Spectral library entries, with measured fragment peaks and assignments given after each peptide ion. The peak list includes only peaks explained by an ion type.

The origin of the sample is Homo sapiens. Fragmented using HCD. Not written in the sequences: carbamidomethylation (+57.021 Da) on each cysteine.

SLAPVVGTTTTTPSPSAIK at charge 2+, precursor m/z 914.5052
m/z 129.1022 (I 12) = y1-H2O
m/z 130.0871 (I 10) = y1-NH3
m/z 147.1126 (I 20) = y1
m/z 169.0970 (I 16) = int(AP)
m/z 169.1336 (I 70) = int(PV-CO)
m/z 173.1285 (I 25) = a2
m/z 197.1281 (I 97) = int(PV)
m/z 201.1231 (I 53) = b2
m/z 272.1606 (I 11) = b3
m/z 296.1960 (I 38) = int(PVV)
m/z 369.2114 (I 17) = b4
m/z 468.2833 (I 18) = b5
m/z 515.3199 (I 22) = y5
m/z 699.4017 (I 88) = y7
m/z 778.9281 (I 100) = y16++
m/z 800.4403 (I 20) = y8
m/z 901.4933 (I 25) = y9
m/z 1002.5388 (I 49) = y10
m/z 1103.5950 (I 18) = y11
m/z 1204.6271 (I 24) = y12
m/z 1261.6727 (I 98) = y13
m/z 1360.7284 (I 74) = y14
m/z 1556.8302 (I 18) = y16
Reliability: 0.99

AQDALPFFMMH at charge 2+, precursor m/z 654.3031
m/z 101.0718 (I 8) = imm Q
m/z 110.0720 (I 15) = imm H
m/z 120.0815 (I 83) = imm F
m/z 156.0773 (I 89) = y1
m/z 172.1095 (I 11) = a2
m/z 183.0777 (I 49) = b2-NH3
m/z 185.1297 (I 18) = int(AL)
m/z 187.0720 (I 17) = int(DA)
m/z 200.1035 (I 85) = b2
m/z 217.1355 (I 9) = int(PF-CO)
m/z 244.0932 (I 12) = int(QD)
m/z 245.1300 (I 50) = int(PF)
m/z 287.1190 (I 47) = y2
m/z 298.1035 (I 14) = b3-NH3
m/z 300.1566 (I 31) = int(DAL)
m/z 315.1323 (I 88) = b3
m/z 369.1411 (I 14) = b4-NH3
m/z 386.1678 (I 40) = b4
m/z 392.1996 (I 84) = int(PFF)
m/z 418.1609 (I 29) = y3
m/z 523.2378 (I 48) = int(PFFM)
m/z 565.2301 (I 36) = y4
m/z 809.3499 (I 100) = y6
m/z 922.4388 (I 12) = y7
m/z 1108.4889 (I 16) = y9
Reliability: 0.99

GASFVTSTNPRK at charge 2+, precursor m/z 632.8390
m/z 101.0717 (I 7) = a2
m/z 120.0814 (I 37) = imm F
m/z 129.0665 (I 11) = b2
m/z 129.1029 (I 8) = y1-H2O
m/z 130.0872 (I 5) = y1-NH3
m/z 147.1134 (I 10) = y1
m/z 159.0777 (I 7) = int(AS)
m/z 198.0879 (I 10) = b3-H2O
m/z 207.1137 (I 16) = int(SF-CO)
m/z 216.0987 (I 23) = b3
m/z 219.1498 (I 9) = int(FV-CO)
m/z 235.1083 (I 15) = int(SF)
m/z 247.1450 (I 4) = int(FV)
m/z 334.1783 (I 4) = int(SFV)
m/z 335.1722 (I 14) = a4
m/z 345.1567 (I 22) = b4-H2O
m/z 363.1674 (I 12) = b4
m/z 400.2686 (I 10) = y3
m/z 402.2260 (I 7) = y7++
m/z 434.2414 (I 9) = a5
m/z 444.2258 (I 4) = b5-H2O
m/z 451.7585 (I 10) = y8++
m/z 462.2376 (I 6) = b5
m/z 514.3082 (I 5) = y4
m/z 525.2919 (I 10) = y9++
m/z 568.8104 (I 11) = y10++
m/z 615.3652 (I 12) = y5
m/z 623.8376 (I 5) = precursor-H2O++
m/z 702.3897 (I 29) = y6
m/z 786.4160 (I 4) = y7-NH3
m/z 803.4388 (I 100) = y7
m/z 902.5087 (I 41) = y8
m/z 1049.5829 (I 7) = y9
Reliability: 0.99